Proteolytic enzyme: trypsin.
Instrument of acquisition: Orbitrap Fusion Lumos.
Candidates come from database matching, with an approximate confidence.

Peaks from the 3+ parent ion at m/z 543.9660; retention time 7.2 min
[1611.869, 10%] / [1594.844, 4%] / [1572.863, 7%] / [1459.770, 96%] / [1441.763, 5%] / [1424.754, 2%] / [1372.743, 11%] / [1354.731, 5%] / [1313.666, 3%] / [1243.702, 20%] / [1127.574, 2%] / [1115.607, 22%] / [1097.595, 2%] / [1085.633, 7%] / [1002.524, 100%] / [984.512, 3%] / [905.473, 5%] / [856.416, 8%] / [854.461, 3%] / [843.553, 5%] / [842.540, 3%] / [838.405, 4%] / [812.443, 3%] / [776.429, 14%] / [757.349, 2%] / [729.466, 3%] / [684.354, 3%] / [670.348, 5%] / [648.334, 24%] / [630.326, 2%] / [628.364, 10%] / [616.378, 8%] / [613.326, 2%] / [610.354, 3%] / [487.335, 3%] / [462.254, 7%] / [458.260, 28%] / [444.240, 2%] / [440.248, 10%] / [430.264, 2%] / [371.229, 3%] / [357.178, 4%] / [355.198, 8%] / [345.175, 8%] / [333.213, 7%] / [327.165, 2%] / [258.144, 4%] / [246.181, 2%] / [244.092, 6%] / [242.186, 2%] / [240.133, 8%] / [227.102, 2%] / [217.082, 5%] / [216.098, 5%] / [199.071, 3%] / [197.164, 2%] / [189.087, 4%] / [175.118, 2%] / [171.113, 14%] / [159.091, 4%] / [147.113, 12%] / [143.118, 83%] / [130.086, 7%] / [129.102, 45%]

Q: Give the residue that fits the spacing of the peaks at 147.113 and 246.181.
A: Observed 99.068, residue mass 99.068, matched to valine (V).

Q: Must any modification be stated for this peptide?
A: No.

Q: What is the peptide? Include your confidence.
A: GLSEKLPEKWESVK 99%

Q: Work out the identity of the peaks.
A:
147.113 → y1
246.181 → y2
333.213 → y3
462.254 → y4
648.334 → y5
776.429 → y6
905.473 → y7
1002.524 → y8
1115.607 → y9
1243.702 → y10
1372.743 → y11
1459.770 → y12
1572.863 → y13
171.113 → b2
258.144 → b3
628.364 → b6
854.461 → b8
129.102 → y1-H2O
130.086 → y1-NH3
444.240 → y4-H2O
630.326 → y5-H2O
984.512 → y8-H2O
1097.595 → y9-H2O
1354.731 → y11-H2O
1441.763 → y12-H2O
240.133 → b3-H2O
610.354 → b6-H2O
143.118 → a2
189.087 → int(SE-CO)
199.071 → int(SE-H2O)
217.082 → int(SE)
227.102 → int(PE)
242.186 → int(KL)
327.165 → int(SEK-H2O)
345.175 → int(SEK)
355.198 → int(PEK)
371.229 → int(EKL)
458.260 → int(LSEK)
757.349 → int(PEKWES)
159.091 → imm. W

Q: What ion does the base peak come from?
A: m/z 1002.524 corresponds to y8, i.e. the last 8 residues (PEKWESVK), charge 1+.

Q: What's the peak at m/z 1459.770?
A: The signal at m/z 1459.770 is annotated y12: the last 12 residues (SEKLPEKWESVK), charge 1+.

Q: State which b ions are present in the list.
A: b2, b3, b6 and b8.